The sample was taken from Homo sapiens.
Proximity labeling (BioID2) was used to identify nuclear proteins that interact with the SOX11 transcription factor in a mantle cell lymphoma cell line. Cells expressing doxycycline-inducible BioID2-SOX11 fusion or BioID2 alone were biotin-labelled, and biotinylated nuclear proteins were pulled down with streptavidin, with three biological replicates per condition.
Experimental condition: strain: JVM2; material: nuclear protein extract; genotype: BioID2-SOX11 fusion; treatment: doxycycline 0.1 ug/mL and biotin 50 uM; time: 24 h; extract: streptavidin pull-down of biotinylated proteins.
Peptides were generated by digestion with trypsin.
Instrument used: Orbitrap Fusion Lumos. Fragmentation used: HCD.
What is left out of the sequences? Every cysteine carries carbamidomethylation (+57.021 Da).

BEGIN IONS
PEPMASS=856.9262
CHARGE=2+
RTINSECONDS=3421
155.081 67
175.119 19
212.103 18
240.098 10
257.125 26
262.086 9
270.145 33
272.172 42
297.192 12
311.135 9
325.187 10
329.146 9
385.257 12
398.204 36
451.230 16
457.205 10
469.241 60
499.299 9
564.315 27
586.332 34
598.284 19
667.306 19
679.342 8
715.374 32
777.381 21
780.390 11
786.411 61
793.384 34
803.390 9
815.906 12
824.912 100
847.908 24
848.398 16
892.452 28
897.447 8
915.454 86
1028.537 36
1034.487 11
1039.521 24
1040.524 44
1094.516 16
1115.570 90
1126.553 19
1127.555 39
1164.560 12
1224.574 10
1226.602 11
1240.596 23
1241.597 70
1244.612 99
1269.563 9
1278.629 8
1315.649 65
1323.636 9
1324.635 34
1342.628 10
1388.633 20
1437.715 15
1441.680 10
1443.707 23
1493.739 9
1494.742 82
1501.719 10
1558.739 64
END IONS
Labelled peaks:
175.12: y1
257.13: internal QQ
270.15: b2
272.17: y2
311.14: internal QAE-H2O
325.19: internal NLP
329.15: internal QAE
385.26: y3
398.20: b3
451.23: b4-H2O
457.21: internal QQAE
469.24: b4
499.30: y4
586.33: y5
598.28: b5
667.31: b6-H2O
715.37: y6
777.38: y14-H2O^2+
780.39: b7-H2O
786.41: y7
897.45: y8-H2O
915.45: y8
1028.54: y9
1115.57: y10
1226.60: y11-H2O
1244.61: y11
1315.65: y12
1441.68: b13
1443.71: y13
Matches:
1. (ac)-VQQAESLEAESNLPR - 99%
Elemental formula: C71H117N21O28
Calculated monoisotopic mass: 1711.8377 Da
Error: +0.1 ppm
Explained intensity: 50%
Protein: Transcription factor SOX-11 (SOX11, P35716)
Precursor neutral mass: 1711.838 Da
Order taken from the database: V1-Q2